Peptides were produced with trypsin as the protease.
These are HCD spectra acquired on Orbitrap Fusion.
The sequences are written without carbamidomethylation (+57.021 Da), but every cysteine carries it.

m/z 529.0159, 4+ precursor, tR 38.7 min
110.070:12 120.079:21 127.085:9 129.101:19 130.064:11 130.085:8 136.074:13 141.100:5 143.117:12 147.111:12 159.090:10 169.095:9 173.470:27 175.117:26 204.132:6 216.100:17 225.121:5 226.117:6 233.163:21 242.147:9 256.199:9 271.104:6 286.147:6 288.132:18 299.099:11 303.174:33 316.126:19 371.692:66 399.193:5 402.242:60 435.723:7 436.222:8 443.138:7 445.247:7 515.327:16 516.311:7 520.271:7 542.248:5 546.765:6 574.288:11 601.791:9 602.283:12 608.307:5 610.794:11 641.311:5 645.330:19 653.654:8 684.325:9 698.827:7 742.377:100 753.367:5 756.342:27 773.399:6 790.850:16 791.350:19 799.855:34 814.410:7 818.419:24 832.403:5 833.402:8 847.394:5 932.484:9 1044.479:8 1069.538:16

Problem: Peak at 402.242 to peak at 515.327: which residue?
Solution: That is a gap of 113.085, so it matches leucine or isoleucine (L/I) (residue mass 113.084).

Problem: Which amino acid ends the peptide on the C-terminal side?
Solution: The residue is arginine (R).

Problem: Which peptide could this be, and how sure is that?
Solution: GPERPAPQVHPDDDSLVQR
P(correct): 0.99

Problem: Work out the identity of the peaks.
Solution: [(110.07, "Imm-H"), (127.09, "a2"), (175.12, "y1"), (286.15, "y2-17"), (303.17, "y2"), (402.24, "y3"), (443.14, "int(PDDD)"), (515.33, "y4"), (608.31, "b6"), (641.31, "b12^2"), (653.65, "y17^3"), (698.83, "b13^2"), (753.37, "y13^2"), (756.34, "b14^2"), (790.85, "b15-18^2"), (791.35, "b15-17^2"), (799.86, "b15^2"), (832.40, "y7"), (847.39, "b16-18^2"), (932.48, "b9"), (1044.48, "y9"), (1069.54, "b10")]

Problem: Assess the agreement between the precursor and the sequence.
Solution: With a calculated m/z of 529.0160, the error comes to -0.2 ppm.

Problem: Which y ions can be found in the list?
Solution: y1, y2, y3, y4, y7, y9, y13 and y17.

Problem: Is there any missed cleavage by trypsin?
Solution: None present.

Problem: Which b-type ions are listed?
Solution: b6, b9, b10, b12, b13, b14 and b15.